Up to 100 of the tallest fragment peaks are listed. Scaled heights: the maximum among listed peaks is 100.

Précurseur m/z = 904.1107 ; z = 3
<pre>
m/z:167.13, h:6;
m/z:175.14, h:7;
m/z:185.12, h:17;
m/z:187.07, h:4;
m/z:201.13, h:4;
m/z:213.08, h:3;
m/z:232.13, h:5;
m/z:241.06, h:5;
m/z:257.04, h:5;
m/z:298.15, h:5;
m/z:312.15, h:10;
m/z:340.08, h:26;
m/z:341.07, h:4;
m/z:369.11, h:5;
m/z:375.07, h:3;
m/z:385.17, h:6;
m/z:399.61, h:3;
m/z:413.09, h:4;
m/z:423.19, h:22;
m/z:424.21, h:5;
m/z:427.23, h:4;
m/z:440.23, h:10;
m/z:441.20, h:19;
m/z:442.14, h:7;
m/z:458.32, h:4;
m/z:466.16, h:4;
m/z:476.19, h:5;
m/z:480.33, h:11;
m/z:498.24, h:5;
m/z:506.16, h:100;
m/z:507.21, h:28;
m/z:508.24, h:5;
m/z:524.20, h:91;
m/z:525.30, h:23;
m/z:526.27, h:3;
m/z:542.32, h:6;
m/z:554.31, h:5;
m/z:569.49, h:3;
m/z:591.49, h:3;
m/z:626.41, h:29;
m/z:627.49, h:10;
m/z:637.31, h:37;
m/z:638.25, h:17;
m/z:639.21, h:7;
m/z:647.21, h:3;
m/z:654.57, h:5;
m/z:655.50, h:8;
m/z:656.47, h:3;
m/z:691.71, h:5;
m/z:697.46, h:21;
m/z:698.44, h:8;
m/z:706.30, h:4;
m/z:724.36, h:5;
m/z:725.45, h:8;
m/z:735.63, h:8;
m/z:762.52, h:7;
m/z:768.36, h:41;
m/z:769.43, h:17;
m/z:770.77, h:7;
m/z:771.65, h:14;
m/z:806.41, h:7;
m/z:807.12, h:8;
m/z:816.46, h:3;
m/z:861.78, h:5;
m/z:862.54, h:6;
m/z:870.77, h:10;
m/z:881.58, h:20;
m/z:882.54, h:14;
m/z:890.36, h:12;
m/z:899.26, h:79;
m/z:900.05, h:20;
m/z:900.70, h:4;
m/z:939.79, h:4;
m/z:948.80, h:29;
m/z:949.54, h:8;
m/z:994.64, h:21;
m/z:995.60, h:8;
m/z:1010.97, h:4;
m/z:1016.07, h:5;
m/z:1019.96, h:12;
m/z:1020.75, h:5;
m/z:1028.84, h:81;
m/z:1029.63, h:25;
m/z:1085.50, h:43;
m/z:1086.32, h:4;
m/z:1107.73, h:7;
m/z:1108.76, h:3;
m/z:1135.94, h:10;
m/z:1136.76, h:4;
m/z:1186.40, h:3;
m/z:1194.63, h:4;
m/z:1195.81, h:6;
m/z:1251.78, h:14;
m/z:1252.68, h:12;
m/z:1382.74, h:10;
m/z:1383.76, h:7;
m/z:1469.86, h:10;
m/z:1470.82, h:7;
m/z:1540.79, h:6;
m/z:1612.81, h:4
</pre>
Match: C[Pyro-carbamidomethyl]PVTTLC[Carbamidomethyl]VGQAASMGSLLLAAGEAGHR
Confidence: 70%
Matched peaks:
y1 175.14
y3 2+ 185.12
y4 440.23
y5 569.49
y6 626.41
y7 697.46
y8 768.36
y9 881.58
y10 994.64
y11 1107.73
y13 1251.78
y14 1382.74
y15 1469.86
y15 2+ 735.63
y16 1540.79
y17 2+ 806.41
y18 2+ 870.77
y19 2+ 899.26
y20 2+ 948.80
y21 2+ 1028.84
y22 2+ 1085.50
y24 2+ 1186.40
b2 241.06
b3 340.08
b4 441.20
b5 542.32
b6 655.50
b6-H2O 637.31
a2 213.08
y2 or a3 312.15
y23 2+ or b23 2+ 1135.94
b4 isotope 442.14
y6 isotope 627.49
b6-H2O isotope 638.25
b6 isotope 656.47
y7 isotope 698.44
y8 isotope 769.43
y9 isotope 882.54
y10 isotope 995.60
y11 isotope 1108.76
y13 isotope 1252.68
y14 isotope 1383.76
y15 isotope 1470.82

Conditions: Taxonomy: Methylorubrum extorquens PA1. Sample conditions: strain: PA1; material: bacterial cells. Protein digestion was performed with trypsin. The peptide ions were fragmented by HCD; the mass spectrometer was Orbitrap Fusion. Fragment tolerance: 0.5 m/z.